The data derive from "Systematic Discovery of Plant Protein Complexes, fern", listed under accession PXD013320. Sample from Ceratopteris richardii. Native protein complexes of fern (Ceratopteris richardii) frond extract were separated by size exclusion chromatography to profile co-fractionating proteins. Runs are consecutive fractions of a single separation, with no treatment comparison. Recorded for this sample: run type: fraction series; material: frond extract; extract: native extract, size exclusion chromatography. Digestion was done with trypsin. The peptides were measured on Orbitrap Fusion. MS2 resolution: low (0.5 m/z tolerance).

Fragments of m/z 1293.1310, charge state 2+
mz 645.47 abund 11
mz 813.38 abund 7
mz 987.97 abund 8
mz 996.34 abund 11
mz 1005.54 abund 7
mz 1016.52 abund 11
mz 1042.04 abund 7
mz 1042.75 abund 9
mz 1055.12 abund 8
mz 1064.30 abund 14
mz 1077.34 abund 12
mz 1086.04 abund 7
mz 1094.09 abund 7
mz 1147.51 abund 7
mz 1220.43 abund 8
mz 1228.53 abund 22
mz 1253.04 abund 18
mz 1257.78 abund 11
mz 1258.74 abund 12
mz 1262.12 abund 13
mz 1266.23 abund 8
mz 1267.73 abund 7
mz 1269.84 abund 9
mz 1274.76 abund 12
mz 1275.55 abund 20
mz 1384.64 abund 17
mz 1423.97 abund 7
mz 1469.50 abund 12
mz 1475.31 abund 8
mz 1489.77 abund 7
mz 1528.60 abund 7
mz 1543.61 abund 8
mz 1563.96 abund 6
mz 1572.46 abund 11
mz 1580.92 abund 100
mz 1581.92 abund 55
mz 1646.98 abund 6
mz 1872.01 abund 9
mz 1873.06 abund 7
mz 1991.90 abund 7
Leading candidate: IDNQENGSFPVDGLQYYSIAVQK [60%]
Peak labels:
645.47  y6
1005.54  b9
1269.84  y11
1384.64  y12
1563.96  y14-NH3
1580.92  y14
1581.92  y14 isotope
1872.01  y17
1873.06  y17 isotope